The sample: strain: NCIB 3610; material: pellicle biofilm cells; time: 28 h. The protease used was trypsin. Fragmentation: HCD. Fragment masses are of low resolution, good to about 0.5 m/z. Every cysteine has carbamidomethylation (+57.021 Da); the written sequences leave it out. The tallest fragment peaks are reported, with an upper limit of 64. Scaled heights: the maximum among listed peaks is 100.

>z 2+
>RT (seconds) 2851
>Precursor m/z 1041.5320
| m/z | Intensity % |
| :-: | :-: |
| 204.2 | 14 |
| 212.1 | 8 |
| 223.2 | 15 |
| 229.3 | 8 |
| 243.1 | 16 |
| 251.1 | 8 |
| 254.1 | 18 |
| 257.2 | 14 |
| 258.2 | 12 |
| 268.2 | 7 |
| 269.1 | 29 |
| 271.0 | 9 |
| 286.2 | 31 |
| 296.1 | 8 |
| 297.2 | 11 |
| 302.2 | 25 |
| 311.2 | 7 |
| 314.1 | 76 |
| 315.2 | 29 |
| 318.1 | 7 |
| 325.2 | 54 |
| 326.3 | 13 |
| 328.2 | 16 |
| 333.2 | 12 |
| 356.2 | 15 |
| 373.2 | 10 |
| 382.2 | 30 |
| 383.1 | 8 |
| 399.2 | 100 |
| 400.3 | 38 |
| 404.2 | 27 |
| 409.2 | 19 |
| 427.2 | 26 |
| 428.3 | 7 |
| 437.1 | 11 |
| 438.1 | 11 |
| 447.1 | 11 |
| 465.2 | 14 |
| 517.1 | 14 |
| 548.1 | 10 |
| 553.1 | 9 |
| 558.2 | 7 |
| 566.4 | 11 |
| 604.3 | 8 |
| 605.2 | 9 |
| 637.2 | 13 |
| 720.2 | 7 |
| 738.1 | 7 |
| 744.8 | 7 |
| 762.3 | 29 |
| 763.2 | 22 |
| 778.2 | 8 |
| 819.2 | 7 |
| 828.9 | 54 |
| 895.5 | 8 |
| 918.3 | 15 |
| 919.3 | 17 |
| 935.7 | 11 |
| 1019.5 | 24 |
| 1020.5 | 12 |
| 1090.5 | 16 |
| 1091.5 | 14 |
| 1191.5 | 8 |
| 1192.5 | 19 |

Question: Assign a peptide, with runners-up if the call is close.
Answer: AGGAGIPGFYTATGVGTSIAEGK
Assignment confidence: 99%
Alternatives: none found

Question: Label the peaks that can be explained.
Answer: 204.2 = y2 | 257.2 = b4 | 286.2 = a5 | 296.1 = b5-H2O | 314.1 = b5 | 333.2 = y3 | 399.2 = a6 | 404.2 = y4 | 409.2 = b6-H2O | 427.2 = b6 | 428.3 = b6 iso1 | 517.1 = y5 | 604.3 = y6 | 762.3 = y8 | 828.9 = y17^2 | 918.3 = y10 | 1019.5 = y11 | 1020.5 = y11 iso1 | 1090.5 = y12 | 1091.5 = y12 iso1 | 1191.5 = y13

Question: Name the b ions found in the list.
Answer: b4, b5 and b6.

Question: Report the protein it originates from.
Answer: Probable succinyl-CoA:3-ketoacid coenzyme A transferase subunit A (scoA, P42315), residues 109 to 131.

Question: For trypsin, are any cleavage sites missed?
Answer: Zero.